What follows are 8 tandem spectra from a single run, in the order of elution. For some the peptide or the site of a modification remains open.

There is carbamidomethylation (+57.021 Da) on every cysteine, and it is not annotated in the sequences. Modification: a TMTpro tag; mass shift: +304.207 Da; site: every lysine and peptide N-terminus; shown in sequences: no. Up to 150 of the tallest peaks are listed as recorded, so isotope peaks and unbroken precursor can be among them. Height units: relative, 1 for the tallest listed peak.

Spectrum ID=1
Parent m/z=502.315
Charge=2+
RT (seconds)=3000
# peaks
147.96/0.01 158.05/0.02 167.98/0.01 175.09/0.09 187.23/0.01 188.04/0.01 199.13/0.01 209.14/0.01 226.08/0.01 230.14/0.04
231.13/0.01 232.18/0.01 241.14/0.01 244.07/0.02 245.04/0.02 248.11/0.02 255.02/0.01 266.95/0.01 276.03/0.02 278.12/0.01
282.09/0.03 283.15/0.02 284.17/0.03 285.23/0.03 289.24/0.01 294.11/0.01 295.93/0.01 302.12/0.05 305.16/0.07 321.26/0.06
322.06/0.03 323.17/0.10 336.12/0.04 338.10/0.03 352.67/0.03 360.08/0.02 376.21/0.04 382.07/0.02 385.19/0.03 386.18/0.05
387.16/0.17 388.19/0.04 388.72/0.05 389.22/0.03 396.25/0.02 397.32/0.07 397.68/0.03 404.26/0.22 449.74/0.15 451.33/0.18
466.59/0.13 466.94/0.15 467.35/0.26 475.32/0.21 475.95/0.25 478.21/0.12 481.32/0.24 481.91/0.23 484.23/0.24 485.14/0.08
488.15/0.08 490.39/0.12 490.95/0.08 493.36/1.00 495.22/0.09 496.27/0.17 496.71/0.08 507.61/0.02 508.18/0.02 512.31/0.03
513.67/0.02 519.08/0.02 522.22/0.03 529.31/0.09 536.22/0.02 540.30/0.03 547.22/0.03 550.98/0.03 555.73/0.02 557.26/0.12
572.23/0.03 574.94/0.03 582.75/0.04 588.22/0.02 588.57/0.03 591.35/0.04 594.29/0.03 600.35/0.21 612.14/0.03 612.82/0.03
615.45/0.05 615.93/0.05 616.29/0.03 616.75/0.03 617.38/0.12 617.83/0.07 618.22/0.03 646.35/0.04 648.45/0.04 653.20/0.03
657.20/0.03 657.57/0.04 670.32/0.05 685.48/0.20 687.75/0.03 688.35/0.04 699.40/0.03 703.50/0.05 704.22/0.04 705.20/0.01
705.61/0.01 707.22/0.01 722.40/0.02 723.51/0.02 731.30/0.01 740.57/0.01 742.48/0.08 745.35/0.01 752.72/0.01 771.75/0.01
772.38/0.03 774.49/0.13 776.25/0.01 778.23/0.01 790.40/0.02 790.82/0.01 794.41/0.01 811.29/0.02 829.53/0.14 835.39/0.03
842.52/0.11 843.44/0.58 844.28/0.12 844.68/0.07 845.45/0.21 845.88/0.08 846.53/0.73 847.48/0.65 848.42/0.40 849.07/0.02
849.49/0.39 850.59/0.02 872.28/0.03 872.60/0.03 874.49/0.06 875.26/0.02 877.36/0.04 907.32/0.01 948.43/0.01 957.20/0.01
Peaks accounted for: y1 +R at 175.09, y5 at 529.31, y6 +A at 600.35, b1 +V at 404.26, b2 +A at 475.32, b4 +PL at 685.48, b5 +G at 742.48, b6 +S at 829.53, y3-NH3 at 302.12, y5-NH3 at 512.31, a1 at 376.21, precursor-H2O++ at 493.36
Candidate sequences:
1. VAPLGSR (prob. 0.75)
2. another sequence or form (prob. 0.25)

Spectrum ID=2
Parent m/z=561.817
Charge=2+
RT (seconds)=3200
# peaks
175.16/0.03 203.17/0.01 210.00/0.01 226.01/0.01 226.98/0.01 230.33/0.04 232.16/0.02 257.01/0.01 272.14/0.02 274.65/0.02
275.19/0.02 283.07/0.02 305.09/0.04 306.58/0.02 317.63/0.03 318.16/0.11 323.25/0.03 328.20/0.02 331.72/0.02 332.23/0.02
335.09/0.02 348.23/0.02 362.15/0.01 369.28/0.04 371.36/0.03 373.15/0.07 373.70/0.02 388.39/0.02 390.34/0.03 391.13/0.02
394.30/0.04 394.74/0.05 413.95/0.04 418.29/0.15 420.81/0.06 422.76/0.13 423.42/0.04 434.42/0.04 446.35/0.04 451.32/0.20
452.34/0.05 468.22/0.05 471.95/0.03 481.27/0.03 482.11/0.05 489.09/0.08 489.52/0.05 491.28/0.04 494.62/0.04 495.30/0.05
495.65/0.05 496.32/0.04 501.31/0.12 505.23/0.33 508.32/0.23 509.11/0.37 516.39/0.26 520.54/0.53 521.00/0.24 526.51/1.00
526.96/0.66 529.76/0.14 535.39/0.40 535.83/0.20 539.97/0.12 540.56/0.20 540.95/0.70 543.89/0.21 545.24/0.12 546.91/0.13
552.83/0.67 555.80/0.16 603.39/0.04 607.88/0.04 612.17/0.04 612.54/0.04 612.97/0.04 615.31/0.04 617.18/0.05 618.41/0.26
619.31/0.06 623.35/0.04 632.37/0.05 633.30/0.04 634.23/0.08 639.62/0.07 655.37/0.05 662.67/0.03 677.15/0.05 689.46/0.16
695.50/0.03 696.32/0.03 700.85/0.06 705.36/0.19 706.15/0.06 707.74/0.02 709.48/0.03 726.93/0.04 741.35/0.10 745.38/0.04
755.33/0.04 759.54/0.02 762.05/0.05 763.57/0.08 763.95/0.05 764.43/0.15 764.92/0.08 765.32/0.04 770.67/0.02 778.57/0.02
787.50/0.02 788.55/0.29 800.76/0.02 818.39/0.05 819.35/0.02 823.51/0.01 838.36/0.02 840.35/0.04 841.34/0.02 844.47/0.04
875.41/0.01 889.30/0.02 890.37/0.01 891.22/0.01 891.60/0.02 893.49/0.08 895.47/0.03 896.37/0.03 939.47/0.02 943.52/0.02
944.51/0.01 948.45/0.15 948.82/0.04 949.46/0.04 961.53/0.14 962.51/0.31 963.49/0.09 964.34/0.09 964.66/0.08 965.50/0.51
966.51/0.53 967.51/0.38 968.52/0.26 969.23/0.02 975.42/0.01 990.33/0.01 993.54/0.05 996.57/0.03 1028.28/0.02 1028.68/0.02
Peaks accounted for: y1 +R at 175.16, y2 +C at 335.09, y4 +AV at 505.23, y5 +E at 634.23, y6 +A at 705.36, b1 +L at 418.29, b3 +AE at 618.41, b4 +A at 689.46, b5 +V at 788.55, b6 +C at 948.45, a1 at 390.34, precursor-H2O++ at 552.83, b3 isotope at 619.31
Candidate sequences:
1. LAEAVCR (prob. 0.75)
2. another sequence or form (prob. 0.25)

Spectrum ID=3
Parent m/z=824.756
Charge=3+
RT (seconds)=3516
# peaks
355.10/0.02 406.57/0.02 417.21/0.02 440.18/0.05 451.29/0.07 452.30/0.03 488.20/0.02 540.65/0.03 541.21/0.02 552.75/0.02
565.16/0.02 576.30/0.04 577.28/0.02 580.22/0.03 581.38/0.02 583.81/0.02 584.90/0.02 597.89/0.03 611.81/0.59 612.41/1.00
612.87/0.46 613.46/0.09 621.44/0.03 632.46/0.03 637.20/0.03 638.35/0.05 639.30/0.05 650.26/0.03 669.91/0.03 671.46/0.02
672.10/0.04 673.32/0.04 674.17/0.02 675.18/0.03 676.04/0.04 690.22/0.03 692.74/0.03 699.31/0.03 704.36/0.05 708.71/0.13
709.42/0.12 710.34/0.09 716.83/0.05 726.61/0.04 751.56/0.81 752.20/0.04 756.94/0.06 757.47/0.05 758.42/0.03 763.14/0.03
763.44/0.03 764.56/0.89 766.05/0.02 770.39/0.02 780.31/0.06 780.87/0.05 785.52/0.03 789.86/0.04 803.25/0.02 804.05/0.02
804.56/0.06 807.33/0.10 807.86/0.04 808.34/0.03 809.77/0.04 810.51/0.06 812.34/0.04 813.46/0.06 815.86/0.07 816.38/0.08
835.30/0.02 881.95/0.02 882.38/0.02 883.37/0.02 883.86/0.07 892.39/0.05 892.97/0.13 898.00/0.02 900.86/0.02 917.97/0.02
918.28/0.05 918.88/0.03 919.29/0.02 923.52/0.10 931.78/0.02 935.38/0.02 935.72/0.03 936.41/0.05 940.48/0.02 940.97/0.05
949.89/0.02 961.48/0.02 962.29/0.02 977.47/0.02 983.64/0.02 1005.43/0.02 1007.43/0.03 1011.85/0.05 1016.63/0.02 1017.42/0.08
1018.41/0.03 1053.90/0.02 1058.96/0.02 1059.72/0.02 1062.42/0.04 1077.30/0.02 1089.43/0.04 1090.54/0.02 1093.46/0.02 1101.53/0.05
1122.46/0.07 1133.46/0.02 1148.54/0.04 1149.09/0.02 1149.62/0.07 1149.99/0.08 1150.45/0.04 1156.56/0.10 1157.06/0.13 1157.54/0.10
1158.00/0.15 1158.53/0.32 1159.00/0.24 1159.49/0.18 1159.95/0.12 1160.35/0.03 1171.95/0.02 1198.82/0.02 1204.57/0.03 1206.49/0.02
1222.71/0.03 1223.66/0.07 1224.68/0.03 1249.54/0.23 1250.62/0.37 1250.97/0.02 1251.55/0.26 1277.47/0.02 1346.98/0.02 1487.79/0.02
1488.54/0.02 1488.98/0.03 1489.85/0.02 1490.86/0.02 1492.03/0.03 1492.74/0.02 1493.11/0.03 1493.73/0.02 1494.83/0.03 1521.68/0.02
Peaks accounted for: no ion series assigned
Candidate sequences: none found

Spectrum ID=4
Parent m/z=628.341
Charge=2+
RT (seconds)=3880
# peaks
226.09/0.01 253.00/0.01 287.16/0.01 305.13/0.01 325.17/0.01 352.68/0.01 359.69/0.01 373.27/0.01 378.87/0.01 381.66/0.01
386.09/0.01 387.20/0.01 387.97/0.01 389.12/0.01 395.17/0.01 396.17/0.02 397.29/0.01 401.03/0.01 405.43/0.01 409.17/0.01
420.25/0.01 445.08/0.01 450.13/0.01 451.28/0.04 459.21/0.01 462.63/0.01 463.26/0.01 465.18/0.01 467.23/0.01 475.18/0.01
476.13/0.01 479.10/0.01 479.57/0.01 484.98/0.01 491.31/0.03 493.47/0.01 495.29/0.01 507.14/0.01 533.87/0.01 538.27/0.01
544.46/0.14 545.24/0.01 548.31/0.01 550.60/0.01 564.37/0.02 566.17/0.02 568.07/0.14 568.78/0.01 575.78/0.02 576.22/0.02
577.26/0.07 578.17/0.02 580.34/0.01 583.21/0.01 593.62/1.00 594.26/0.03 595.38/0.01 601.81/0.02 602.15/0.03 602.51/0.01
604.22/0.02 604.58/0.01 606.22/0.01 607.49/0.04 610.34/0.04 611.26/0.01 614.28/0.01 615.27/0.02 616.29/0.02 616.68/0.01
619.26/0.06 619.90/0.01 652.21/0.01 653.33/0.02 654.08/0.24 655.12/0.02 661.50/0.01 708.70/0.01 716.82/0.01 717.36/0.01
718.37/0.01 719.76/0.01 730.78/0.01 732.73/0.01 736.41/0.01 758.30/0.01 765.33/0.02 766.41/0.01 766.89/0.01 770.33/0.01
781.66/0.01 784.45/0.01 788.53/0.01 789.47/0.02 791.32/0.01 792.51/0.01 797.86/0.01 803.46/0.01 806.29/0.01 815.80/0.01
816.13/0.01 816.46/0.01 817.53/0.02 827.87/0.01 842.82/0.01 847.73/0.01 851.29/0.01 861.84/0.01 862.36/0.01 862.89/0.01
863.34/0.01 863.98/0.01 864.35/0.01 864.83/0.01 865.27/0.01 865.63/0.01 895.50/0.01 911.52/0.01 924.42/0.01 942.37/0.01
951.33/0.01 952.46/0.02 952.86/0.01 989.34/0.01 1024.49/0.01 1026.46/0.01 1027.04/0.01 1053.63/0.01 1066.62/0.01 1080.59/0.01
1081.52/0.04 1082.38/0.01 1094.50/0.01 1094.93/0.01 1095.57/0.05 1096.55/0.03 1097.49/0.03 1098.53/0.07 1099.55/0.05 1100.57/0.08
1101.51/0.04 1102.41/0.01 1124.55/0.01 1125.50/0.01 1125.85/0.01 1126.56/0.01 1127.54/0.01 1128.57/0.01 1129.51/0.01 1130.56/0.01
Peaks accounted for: y6 at 765.33, b1 +W at 491.31, b4 +IGQ at 789.47, b6 +YE at 1081.52, y4-H2O at 577.26, precursor-H2O++ at 619.26, y6 isotope at 766.41, b6 isotope at 1082.38
Candidate sequences:
1. WIGQYER (prob. 0.70)
2. another sequence or form (prob. 0.30)

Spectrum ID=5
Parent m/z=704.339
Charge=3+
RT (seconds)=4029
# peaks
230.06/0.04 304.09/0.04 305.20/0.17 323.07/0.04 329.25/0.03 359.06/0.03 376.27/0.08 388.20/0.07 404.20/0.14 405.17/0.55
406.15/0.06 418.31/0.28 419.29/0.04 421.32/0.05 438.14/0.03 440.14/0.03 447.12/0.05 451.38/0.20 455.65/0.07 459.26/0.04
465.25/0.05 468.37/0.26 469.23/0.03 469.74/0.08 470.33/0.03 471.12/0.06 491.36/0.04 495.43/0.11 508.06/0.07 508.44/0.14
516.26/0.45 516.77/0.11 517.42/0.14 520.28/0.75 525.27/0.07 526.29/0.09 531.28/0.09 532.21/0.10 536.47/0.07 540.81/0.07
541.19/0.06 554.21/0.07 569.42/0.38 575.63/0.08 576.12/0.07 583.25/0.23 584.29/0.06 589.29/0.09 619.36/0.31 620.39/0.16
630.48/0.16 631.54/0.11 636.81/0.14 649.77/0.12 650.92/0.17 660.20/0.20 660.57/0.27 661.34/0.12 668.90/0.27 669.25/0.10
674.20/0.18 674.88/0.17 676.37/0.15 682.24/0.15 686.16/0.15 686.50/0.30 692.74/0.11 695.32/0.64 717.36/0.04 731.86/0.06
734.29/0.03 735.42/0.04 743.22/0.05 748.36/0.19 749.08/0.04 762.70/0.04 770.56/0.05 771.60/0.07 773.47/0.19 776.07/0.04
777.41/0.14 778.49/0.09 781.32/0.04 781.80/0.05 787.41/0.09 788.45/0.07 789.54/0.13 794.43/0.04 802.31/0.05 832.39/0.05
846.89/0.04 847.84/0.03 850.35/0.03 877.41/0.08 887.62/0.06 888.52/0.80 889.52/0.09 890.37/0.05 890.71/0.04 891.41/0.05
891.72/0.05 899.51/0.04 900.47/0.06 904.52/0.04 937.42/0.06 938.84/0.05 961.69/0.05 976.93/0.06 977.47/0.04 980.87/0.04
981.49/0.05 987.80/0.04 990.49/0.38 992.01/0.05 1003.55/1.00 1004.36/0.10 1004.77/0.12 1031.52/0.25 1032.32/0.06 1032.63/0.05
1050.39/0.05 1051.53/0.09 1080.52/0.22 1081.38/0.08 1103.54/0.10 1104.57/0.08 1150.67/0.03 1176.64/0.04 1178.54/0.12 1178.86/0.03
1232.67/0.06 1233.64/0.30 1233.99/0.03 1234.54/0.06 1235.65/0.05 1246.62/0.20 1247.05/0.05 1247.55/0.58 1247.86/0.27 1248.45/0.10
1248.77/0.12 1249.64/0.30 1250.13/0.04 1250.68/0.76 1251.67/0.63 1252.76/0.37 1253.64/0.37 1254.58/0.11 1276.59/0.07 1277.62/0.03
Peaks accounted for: y3 +RSR at 418.31, y4 +N at 532.21, y7++ +CQD at 468.37, b1 +V at 404.20, b4 +TPD at 717.36, b6 +SW at 990.49, b7 +W at 1176.64, b7++ at 589.29, b8++ +C at 668.90, a1 at 376.27, y3 isotope at 419.29
Candidate sequences:
1. VTPDSWWCQDNRSR (prob. 0.30)
2. another sequence or form (prob. 0.70)

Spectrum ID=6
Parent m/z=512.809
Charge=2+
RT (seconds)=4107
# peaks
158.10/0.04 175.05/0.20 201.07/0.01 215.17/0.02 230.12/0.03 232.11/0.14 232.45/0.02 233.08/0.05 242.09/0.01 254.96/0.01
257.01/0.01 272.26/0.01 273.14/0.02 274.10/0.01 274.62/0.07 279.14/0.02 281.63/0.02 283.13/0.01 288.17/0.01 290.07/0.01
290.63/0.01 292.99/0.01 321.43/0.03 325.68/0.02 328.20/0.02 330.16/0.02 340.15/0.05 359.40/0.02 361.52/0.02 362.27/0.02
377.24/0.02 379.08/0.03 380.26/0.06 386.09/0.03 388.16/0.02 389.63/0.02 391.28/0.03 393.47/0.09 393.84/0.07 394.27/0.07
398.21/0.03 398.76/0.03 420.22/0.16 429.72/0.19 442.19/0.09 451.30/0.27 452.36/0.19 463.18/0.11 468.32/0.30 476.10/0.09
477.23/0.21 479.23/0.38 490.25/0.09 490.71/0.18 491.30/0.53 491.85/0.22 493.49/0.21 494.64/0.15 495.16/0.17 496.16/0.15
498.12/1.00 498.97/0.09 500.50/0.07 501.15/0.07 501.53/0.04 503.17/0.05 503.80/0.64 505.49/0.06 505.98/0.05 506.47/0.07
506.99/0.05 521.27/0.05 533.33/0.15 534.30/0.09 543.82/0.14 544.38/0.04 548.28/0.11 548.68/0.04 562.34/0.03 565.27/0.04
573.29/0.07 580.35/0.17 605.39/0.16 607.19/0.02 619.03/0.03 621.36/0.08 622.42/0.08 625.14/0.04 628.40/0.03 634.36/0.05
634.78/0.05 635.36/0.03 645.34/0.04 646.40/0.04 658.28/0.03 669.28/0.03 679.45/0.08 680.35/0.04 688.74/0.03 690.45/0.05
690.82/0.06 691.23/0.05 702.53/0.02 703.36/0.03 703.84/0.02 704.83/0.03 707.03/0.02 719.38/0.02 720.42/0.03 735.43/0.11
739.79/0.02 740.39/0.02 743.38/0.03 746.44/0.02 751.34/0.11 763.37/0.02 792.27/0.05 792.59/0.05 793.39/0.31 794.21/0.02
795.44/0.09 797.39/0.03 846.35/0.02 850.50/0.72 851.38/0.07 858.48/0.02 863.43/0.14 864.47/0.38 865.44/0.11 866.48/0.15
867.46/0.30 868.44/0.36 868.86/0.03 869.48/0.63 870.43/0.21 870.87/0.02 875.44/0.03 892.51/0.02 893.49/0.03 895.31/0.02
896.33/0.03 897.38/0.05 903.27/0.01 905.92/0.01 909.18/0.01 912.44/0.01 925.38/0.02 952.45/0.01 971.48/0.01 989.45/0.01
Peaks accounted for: no ion series assigned
Candidate sequences: no peptide assigned

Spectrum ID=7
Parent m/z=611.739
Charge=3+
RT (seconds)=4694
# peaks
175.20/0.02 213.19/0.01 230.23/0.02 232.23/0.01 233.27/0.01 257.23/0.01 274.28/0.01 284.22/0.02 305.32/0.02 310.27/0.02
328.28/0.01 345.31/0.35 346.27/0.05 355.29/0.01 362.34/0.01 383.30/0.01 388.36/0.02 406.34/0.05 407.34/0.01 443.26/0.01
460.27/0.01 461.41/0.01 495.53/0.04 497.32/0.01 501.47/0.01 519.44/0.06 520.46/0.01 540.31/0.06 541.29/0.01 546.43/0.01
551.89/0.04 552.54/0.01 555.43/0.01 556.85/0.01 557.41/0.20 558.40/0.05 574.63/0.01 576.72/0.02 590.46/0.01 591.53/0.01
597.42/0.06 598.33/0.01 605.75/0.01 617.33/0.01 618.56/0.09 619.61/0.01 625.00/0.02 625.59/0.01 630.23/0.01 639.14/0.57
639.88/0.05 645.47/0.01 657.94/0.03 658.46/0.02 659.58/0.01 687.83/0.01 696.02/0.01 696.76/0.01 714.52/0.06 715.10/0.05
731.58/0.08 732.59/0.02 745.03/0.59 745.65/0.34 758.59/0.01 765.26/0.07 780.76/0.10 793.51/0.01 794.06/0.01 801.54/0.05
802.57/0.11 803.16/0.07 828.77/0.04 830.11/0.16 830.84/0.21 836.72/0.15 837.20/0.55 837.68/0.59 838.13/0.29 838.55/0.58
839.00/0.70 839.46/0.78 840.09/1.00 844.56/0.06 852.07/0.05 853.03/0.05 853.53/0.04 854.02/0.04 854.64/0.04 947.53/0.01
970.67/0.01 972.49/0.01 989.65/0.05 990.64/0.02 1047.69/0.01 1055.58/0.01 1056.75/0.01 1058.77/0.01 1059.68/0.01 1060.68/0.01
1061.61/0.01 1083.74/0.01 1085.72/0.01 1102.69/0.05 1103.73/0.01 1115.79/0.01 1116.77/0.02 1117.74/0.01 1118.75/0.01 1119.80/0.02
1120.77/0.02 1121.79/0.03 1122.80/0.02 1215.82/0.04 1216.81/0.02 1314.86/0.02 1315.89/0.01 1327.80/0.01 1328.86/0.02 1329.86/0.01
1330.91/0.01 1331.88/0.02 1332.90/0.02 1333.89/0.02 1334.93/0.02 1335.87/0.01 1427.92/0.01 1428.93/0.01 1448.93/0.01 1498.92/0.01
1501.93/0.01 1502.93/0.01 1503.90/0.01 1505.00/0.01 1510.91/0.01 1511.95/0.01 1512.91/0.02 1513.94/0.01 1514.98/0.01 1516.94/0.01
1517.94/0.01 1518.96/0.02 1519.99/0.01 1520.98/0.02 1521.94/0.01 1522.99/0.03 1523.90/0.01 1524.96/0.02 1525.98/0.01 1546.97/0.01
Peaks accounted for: y1 +R at 175.20, y7 at 1215.82, y8++ +V at 657.94, b2 +LT at 519.44, b3 +V at 618.56, b8++ at 780.76, b9++ +V at 830.11, y4-H2O at 801.54, y4-NH3 at 802.57, b7-H2O++ at 715.10, b2 isotope at 520.46, b3 isotope at 619.61, y7 isotope at 1216.81
Candidate sequences:
1. LTVPLWKLVR (prob. 0.30)
2. another sequence or form (prob. 0.70)

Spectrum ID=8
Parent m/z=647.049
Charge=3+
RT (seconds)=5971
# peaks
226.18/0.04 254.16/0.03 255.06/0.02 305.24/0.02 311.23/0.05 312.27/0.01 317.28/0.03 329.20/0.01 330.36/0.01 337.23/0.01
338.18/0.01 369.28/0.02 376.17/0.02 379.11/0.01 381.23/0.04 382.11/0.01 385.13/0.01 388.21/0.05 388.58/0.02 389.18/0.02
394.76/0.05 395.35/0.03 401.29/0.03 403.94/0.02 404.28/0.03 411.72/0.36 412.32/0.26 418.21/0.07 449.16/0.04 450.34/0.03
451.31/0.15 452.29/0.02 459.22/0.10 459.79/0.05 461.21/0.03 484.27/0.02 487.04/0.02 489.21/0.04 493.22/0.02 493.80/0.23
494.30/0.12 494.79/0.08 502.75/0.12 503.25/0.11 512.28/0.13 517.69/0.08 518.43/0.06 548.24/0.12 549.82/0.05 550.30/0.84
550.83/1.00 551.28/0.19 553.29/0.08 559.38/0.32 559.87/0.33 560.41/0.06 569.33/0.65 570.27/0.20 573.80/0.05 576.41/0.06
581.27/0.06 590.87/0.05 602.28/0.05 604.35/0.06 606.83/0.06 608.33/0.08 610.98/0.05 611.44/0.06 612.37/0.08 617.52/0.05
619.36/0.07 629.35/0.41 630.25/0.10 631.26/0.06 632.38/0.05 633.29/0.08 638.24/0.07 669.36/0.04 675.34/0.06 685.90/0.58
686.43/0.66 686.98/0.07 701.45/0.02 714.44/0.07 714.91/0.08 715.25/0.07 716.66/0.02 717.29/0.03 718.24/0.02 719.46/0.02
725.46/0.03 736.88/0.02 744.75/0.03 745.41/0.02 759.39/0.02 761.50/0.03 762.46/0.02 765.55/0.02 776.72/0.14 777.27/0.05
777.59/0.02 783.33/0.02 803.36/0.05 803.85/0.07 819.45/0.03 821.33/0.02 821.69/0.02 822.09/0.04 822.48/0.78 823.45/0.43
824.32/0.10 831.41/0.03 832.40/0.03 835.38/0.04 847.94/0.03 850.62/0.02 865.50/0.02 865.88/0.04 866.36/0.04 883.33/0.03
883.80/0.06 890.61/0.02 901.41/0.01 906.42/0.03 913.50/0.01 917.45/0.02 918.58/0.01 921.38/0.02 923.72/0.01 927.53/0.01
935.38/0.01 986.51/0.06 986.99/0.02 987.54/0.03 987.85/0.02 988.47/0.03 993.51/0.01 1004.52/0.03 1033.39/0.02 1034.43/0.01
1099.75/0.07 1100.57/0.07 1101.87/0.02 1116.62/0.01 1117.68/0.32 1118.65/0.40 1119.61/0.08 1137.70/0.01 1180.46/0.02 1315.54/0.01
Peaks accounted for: no ion series assigned
Candidate sequences: unknown

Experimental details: The sample was prepared from Streptomyces formicae. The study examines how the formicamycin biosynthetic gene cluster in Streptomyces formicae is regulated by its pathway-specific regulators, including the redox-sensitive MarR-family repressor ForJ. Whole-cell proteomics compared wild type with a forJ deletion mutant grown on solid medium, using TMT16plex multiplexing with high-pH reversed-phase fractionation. Proteins were digested with trypsin. Recorded with CID fragmentation (instrument: Orbitrap Eclipse). Fragment m/z values are accurate only to about 0.5.